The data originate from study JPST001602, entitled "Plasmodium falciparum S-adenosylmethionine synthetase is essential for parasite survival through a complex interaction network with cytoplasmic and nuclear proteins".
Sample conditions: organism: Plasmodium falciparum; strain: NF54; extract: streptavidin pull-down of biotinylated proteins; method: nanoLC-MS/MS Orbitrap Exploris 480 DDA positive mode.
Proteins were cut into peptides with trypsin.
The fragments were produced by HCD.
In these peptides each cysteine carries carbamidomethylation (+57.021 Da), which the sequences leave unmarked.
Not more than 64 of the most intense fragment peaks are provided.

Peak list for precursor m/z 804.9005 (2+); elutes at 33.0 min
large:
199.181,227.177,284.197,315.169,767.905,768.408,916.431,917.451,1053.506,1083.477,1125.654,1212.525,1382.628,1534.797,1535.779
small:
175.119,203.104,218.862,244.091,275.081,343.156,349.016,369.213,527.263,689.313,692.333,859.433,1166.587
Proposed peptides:
1. LIGIEFEDQEPYR (confident)
Elemental formula: C73H109N17O24
Precursor error: +2.1 ppm
Intensity explained: 37%
Bond coverage: 6 of 12
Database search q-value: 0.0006
Measured neutral mass: 1607.786 Da
Fragment assignments:
ion	m/z
y1	175.119
y5	692.333
y8	1083.477
y9	1212.525
y11	1382.628
b2	227.177
b3	284.197
b8	917.451
a2	199.181
Further peaks fit a co-eluting peptide: LLTECNFPSIAIHGGLEQQER [z=3] - y7 859.433, y9 1053.506, y10 1166.587, y14 1534.797